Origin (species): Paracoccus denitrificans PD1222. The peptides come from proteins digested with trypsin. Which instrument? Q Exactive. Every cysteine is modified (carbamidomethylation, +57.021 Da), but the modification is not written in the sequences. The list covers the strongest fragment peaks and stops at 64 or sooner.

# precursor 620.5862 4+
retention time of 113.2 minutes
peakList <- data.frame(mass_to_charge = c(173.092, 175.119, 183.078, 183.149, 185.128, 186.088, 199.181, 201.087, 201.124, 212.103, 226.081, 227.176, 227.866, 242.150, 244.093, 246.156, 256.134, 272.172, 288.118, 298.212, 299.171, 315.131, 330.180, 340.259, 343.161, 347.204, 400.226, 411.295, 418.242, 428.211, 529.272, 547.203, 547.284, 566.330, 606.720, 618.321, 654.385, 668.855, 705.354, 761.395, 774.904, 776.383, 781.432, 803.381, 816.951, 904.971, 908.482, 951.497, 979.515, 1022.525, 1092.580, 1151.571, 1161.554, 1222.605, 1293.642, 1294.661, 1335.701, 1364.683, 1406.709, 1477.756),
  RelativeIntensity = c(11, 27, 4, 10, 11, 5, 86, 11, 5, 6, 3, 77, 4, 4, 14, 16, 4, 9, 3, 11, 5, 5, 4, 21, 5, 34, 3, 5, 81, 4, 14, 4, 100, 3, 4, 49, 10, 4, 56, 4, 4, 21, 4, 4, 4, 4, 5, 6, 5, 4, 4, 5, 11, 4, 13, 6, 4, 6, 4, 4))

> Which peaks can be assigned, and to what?
173.092 internal-AT, 175.119 y1, 183.078 internal-AE-H2O, 185.128 internal-LA, 186.088 internal-AN, 199.181 a2, 201.087 internal-AE, 201.124 internal-VT, 226.081 internal-NE-H2O, 227.176 b2, 244.093 internal-NE, 246.156 y2, 288.118 internal-SAE, 298.212 internal-ILA, 299.171 internal-LAN, 315.131 internal-ANE, 330.180 y3-NH3, 340.259 b3, 343.161 internal-NEV, 347.204 y3, 400.226 y4-H2O, 411.295 b4, 418.242 y4, 529.272 y5-H2O, 547.284 y5, 618.321 y6, 654.385 b6, 705.354 y7, 781.432 b15^2, 816.951 b16^2, 1161.554 y13

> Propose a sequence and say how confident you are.
IILANEVTTLLHGADAAASAEATAR
Match confidence: firm

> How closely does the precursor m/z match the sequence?
Theoretical m/z 620.5842; mass error +3.2 ppm.

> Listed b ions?
b2, b3, b4, b6, b15 and b16.

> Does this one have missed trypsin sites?
Count: 0.

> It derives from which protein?
Tyrosine--tRNA ligase (tyrS, A1B3B3), residues 299 to 323.